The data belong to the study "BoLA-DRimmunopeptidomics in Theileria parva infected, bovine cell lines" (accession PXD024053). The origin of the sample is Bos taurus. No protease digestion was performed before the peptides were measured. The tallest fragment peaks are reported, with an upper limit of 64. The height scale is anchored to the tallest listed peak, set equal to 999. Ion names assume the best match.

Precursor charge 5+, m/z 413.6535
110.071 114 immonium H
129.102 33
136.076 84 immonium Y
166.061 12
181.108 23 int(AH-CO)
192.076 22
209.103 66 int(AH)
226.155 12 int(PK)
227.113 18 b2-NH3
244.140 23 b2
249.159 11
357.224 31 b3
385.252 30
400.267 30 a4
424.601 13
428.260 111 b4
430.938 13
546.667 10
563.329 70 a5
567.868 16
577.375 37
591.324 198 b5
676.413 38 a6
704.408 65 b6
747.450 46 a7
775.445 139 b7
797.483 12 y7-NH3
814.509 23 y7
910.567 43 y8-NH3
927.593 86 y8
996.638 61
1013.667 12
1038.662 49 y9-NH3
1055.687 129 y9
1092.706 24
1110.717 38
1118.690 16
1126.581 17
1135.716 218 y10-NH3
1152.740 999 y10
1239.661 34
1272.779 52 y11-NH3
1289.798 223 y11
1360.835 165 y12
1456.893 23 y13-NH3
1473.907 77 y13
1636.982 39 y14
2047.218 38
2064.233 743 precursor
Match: SRLAYIAHPKLGKRARAR [secure, 99%]
PTMs: none
Matched intensity: 90%
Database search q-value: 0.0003
From protein: Large ribosomal subunit protein eL29 (RPL29, Q58DW3)
Position in protein: 94-111
Protein's organism: Bos taurus
Measured neutral mass: 2063.231 Da
Order taken from the database: S1-R2, G12-R18